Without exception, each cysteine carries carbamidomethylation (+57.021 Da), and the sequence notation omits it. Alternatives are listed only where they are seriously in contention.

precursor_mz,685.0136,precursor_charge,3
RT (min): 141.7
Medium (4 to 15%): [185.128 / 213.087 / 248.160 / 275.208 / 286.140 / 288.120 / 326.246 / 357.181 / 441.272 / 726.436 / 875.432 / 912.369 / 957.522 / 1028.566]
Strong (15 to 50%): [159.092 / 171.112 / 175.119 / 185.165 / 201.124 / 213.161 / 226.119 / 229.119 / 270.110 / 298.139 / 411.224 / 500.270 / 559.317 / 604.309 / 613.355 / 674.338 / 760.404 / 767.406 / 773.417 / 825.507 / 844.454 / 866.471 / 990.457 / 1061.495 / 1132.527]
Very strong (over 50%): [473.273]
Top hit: FETQYNELALAVDAIAER
Match probability: 90%
Calculated mass: 2052.0164 Da
Error: +1.3 ppm
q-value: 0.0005
Organism: Cupriavidus metallidurans
Residues the ladder does not order: F1-E7, A14-E17
Annotation:
175.119  y1
286.140  int(AVD)
559.317  y5
674.338  y6
773.417  y7
844.454  y8
912.369  b7
957.522  y9
1028.566  y10

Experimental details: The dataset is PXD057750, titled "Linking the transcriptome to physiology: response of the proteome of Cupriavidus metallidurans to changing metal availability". Organism of origin: Cupriavidus metallidurans CH34. Recorded for this sample: medium: Tris-buffered mineral salt medium with sodium gluconate. Enzyme: trypsin. Precursors were fragmented using HCD; instrument: Orbitrap Exploris 480.